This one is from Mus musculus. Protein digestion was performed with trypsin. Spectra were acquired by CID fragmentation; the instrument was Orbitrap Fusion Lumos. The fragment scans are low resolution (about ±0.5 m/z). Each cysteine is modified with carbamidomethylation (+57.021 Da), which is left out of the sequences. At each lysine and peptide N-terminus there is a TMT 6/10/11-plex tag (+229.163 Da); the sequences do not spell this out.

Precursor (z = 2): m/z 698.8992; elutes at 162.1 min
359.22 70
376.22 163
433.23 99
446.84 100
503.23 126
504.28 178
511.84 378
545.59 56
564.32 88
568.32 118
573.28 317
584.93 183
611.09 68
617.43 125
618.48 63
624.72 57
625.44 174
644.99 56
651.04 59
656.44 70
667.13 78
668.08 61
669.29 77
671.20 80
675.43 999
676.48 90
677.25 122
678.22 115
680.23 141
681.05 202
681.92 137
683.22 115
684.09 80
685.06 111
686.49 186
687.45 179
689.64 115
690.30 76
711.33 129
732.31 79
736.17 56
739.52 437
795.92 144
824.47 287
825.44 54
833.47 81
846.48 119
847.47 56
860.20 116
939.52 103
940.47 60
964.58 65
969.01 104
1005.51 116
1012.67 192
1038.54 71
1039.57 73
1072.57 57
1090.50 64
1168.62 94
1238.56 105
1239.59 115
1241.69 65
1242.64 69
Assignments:
376.22 → y(1) +K
433.23 → y(2) +G
564.32 → y(3) +M
711.33 → y(4) +F
824.47 → y(5) +L
939.52 → y(6) +D
1038.54 → y(7) +V
573.28 → b(3) +EVD
686.49 → b(4) +L
833.47 → b(5) +F
964.58 → b(6) +M
825.44 → y(5) M+1
940.47 → y(6) M+1
Putative peptide: EVDLFMGK, secure, 99%
Mods: only the fixed ones; Chemical formula: C58[13C]8H107N11[15N]2O17S; Calculated mass: 1395.7838 Da; Protein match: Thromboxane-A synthase (Tbxas1, P36423); Protein positions: 370-377; Taxon: Mus musculus; Precursor neutral mass: 1395.784 Da